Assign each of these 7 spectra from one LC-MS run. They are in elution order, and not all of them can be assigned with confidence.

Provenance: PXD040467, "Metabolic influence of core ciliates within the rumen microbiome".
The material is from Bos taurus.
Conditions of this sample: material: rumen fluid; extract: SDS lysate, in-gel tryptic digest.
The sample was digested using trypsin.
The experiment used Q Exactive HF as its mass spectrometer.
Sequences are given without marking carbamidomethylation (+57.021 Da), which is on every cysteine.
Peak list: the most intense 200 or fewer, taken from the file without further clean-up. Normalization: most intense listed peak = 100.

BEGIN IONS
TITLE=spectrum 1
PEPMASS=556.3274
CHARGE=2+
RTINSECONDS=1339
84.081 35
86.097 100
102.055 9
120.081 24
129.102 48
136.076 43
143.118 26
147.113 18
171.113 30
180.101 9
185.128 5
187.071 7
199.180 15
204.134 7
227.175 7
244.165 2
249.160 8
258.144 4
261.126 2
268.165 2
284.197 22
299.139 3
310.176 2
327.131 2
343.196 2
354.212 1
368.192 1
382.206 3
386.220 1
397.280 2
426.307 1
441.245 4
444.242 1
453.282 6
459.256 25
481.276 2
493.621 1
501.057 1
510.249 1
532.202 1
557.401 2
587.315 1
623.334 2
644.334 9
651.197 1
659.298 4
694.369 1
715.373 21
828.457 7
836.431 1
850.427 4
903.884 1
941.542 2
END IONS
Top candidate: AVLIAGQPGTGK
Assignment confidence: tentative, 50%
Not ruled out: AVLLAGQPGTGK (tentative, 50%)
Peaks accounted for for the leading candidate: 147.113 y1, 204.134 y2, 459.256 y5, 587.315 y6, 644.334 y7, 715.373 y8, 828.457 y9, 941.542 y10, 171.113 b2, 284.197 b3, 397.280 b4, 129.102 y1-H2O, 441.245 y5-H2O, 143.118 a2, 185.128 int(IA), 199.180 int(LI-CO), 227.175 int(LI), 84.081 imm(K-NH3), 86.097 imm(L/I)

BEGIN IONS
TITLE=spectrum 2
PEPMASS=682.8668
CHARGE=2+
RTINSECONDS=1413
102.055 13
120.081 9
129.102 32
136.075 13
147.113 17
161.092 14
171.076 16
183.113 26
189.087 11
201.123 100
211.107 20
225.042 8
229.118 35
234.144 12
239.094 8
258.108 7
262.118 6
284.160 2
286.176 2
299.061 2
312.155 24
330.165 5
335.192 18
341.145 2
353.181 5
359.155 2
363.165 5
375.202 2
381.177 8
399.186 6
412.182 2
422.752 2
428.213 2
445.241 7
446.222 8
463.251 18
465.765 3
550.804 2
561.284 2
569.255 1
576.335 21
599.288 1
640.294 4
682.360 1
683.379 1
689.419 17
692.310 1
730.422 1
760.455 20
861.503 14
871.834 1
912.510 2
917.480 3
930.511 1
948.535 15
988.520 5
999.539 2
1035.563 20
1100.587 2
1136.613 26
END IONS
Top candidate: EVTSSTALIQTSK
Assignment confidence: firm, 99%
Not ruled out: none found
Peaks accounted for: 147.113 y1, 234.144 y2, 335.192 y3, 463.251 y4, 576.335 y5, 689.419 y6, 760.455 y7, 861.503 y8, 948.535 y9, 1035.563 y10, 1136.613 y11, 229.118 b2, 330.165 b3, 129.102 y1-H2O, 445.241 y4-H2O, 446.222 y4-NH3, 465.765 y9-H2O 2+, 211.107 b2-H2O, 312.155 b3-H2O, 399.186 b4-H2O, 102.055 a1, 201.123 a2, 161.092 int(TS-CO), 171.076 int(TS-H2O), 189.087 int(TS), 286.176 int(TAL)

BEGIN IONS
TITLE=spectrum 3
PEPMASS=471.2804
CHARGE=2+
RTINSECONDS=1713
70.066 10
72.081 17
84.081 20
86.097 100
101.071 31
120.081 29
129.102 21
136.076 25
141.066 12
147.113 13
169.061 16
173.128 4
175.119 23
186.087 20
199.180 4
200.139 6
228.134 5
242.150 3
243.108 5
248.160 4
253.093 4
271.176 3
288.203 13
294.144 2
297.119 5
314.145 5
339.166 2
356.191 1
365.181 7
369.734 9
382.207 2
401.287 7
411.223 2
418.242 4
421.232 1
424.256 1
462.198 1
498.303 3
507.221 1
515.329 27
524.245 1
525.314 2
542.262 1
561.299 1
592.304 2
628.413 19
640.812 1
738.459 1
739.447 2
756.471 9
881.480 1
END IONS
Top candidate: unknown

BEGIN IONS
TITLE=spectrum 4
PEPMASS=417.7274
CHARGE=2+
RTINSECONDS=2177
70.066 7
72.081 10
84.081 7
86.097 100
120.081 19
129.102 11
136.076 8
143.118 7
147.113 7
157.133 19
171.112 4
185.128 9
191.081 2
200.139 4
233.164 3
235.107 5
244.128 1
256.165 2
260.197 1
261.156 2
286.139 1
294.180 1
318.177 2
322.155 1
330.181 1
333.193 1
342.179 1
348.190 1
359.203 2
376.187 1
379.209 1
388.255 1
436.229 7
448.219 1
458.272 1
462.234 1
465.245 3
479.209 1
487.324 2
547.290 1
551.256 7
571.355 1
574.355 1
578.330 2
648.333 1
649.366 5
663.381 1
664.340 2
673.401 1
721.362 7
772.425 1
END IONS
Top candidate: no reliable match

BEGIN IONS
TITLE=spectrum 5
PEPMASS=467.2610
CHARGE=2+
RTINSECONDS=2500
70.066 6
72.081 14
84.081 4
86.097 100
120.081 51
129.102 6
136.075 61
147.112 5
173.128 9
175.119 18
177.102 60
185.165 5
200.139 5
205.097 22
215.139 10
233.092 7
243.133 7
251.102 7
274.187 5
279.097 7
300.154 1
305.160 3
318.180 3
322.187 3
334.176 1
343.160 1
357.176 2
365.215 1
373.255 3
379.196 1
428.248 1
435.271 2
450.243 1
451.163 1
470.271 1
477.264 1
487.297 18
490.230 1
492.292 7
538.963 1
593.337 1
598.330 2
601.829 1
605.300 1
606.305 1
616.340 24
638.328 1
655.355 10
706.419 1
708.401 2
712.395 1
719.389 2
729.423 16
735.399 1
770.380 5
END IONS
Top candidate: FGLGDK[Acetyl]VR
Assignment confidence: tentative, 45%
Not ruled out: none found
Peaks accounted for: 175.119 y1, 274.187 y2, 616.340 y5, 729.423 y6, 365.215 y6 2+, 205.097 b2, 318.180 b3, 490.230 b5, 598.330 y5-H2O, 712.395 y6-NH3, 177.102 a2, 343.160 int(GDK[Acetyl]), 72.081 imm(V), 86.097 imm(L/I), 120.081 imm(F)

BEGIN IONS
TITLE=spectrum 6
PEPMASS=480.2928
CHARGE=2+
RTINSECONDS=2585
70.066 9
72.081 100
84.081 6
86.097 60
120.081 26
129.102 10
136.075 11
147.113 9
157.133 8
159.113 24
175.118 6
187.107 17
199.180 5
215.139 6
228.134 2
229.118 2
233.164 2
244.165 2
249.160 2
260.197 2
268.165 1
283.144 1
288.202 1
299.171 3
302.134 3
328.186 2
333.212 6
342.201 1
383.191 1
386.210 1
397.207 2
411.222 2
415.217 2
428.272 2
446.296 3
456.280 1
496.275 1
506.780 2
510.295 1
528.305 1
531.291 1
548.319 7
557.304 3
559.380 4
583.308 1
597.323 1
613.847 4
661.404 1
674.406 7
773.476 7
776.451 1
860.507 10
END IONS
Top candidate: not identified

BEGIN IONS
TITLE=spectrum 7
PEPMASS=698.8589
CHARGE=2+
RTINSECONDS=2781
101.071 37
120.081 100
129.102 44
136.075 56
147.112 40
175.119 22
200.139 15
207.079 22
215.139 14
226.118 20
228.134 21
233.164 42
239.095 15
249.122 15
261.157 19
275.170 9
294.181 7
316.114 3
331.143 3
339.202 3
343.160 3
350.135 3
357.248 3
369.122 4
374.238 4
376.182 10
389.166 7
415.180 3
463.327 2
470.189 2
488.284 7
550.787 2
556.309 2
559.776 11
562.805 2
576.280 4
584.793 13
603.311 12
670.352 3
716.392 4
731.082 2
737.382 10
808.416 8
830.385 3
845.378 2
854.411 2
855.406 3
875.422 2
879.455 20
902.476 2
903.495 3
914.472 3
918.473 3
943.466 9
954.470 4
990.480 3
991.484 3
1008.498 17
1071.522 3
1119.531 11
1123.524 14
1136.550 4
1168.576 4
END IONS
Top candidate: FLQEYLDNVQK
Assignment confidence: firm, 99%
Not ruled out: none found
Peaks accounted for: 147.112 y1, 275.170 y2, 374.238 y3, 488.284 y4, 603.311 y5, 716.392 y6, 879.455 y7, 1008.498 y8, 1136.550 y9, 261.157 b2, 129.102 y1-H2O, 990.480 y8-H2O, 1119.531 y9-NH3, 559.776 y9-H2O 2+, 233.164 a2, 200.139 int(VQ-CO), 228.134 int(VQ), 343.160 int(LDN), 101.071 imm(Q), 120.081 imm(F), 136.075 imm(Y), 991.484 y8-H2O M+1